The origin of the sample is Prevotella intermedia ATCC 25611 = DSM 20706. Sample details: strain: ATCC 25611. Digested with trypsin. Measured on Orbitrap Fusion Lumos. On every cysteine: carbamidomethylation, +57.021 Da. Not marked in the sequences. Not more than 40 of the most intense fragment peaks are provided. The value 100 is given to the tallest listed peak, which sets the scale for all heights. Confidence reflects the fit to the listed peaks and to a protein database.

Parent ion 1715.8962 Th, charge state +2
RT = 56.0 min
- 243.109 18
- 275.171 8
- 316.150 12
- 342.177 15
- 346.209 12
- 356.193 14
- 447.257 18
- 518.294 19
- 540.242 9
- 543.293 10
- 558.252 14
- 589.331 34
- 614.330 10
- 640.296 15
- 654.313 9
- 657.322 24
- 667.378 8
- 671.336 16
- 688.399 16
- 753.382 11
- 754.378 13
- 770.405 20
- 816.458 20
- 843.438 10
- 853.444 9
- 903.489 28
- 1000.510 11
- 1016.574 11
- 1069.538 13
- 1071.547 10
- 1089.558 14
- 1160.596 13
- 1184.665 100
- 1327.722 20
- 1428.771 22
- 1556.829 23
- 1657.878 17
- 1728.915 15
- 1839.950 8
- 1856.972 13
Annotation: 275.171 y3, 346.209 y4, 447.257 y5, 518.294 y6, 589.331 y7, 688.399 y8, 816.458 y10, 903.489 y11, 1016.574 y12, 1184.665 y14, 1327.722 y15, 1428.771 y16, 1556.829 y18, 1657.878 y19, 1728.915 y20, 1856.972 y21, 316.150 b3, 657.322 b6, 770.405 b7, 1089.558 b10, 1160.596 b11, 1839.950 y21-NH3, 640.296 b6-NH3, 753.382 b7-NH3, 853.444 b8-H2O, 1000.510 b9-H2O, 1071.547 b10-H2O, 243.109 int. NQ, 342.177 int. VNQ, 356.193 int. NQI, 543.293 int. PAFVQ, 614.330 int. PAFVQA
Best candidate: VSEVNQITFAAPAFVQATGATE[+14.0157]PALSGAVAATAAGK - 90%
Chemical formula: C152H244N40O50
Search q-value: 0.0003
Observed mass: 3429.778 Da